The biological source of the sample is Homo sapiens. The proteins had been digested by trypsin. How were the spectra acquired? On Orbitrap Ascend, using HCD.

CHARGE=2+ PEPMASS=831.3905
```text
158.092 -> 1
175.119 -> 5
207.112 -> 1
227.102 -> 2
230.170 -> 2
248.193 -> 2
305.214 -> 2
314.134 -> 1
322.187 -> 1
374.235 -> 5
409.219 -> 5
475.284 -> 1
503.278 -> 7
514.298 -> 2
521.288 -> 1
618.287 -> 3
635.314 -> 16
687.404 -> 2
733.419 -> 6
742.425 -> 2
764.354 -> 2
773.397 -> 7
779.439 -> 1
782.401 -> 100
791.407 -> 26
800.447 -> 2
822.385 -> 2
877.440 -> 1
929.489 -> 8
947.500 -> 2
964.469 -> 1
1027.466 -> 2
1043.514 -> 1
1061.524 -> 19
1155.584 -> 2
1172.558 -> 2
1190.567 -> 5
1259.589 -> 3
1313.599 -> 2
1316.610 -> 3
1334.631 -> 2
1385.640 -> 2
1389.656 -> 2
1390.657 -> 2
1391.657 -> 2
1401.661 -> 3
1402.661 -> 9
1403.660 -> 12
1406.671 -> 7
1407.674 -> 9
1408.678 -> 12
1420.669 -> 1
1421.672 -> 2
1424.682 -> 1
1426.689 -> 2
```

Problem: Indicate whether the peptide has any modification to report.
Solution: Yes, modified as follows: a TMTpro tag on the N-terminus and phosphorylation on S1.

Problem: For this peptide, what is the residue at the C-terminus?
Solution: Residue: arginine (R).

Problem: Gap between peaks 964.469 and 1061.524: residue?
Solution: The gap is 97.055, which matches proline (P), residue mass 97.053.

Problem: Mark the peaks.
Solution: 175.119 -> y1 +R; 322.187 -> y2 +F; 409.219 -> y3 +S; 635.314 -> y5 +PE; 764.354 -> y6 +E; 877.440 -> y7 +L; 964.469 -> y8 +S; 1061.524 -> y9 +P; 1190.567 -> y10 +E; 1027.466 -> b6; 158.092 -> y1-NH3; 618.287 -> y5-NH3; 1043.514 -> y9-H2O; 1172.558 -> y10-H2O; 503.278 -> b2-H3PO4; 800.447 -> b5-H3PO4; 929.489 -> b6-H3PO4; 1155.584 -> b8-H3PO4; 782.401 -> precursor-H3PO4 2+; 822.385 -> precursor-H2O 2+; 227.102 -> int EP; 314.134 -> int EPS; 305.214 -> tag ion

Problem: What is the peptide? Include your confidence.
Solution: (tmtpro)-S(ph)EPSLEPESFR
Conf.: 0.99
Alternatives: nothing close

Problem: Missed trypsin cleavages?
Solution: None present.

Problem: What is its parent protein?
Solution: Palmitoyltransferase ZDHHC5 (ZDHHC5, Q9C0B5), residues 398 to 408.

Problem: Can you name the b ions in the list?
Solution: b6.